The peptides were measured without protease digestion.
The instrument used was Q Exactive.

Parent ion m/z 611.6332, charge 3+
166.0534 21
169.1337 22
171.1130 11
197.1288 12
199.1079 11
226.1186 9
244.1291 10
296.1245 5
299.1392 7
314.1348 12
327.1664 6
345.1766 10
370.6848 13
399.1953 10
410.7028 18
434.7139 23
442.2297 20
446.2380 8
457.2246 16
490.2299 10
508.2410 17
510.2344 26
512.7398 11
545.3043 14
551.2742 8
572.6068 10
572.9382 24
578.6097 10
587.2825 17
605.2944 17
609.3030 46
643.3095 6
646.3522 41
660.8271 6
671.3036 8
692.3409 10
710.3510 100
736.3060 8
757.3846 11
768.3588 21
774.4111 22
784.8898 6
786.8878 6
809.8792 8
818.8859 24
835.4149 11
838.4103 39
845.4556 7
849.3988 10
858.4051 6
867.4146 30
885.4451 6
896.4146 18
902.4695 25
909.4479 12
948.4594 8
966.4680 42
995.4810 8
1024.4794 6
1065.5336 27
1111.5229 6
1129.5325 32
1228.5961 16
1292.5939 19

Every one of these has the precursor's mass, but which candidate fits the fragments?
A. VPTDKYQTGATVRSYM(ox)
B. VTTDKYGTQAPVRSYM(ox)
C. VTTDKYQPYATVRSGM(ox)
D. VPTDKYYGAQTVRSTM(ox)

Answer: D
The counts of b and y ions that match are 7 for A, 4 for B, 2 for C and 13 for D.

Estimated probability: 0.99
Fragment assignments:
m/z 166.0534: y1
m/z 169.1337: a2
m/z 171.1130: int(PT-CO)
m/z 197.1288: b2
m/z 199.1079: int(PT)
m/z 244.1291: int(DK)
m/z 296.1245: int(PTD-H2O)
m/z 314.1348: int(PTD)
m/z 327.1664: int(TDK-H2O)
m/z 345.1766: int(TDK)
m/z 410.7028: y7-H2O²⁺
m/z 442.2297: int(PTDK)
m/z 446.2380: y4-CH4SO
m/z 508.2410: int(TDKY)
m/z 510.2344: y4
m/z 545.3043: y5-CH4SO
m/z 578.6097: y15³⁺
m/z 605.2944: int(PTDKY)
m/z 609.3030: y5
m/z 646.3522: y6-CH4SO
m/z 692.3409: y6-H2O
m/z 710.3510: y6
m/z 768.3588: y13²⁺
m/z 774.4111: y7-CH4SO
m/z 786.8878: y14-CH4SO²⁺
m/z 809.8792: y14-H2O²⁺
m/z 818.8859: y14²⁺
m/z 838.4103: y7
m/z 858.4051: y15-H2O²⁺
m/z 902.4695: y9-CH4SO
m/z 909.4479: y8
m/z 948.4594: y9-H2O
m/z 966.4680: y9
m/z 995.4810: b9
m/z 1065.5336: y10-CH4SO
m/z 1111.5229: y10-H2O
m/z 1129.5325: y10
m/z 1228.5961: y11-CH4SO
m/z 1292.5939: y11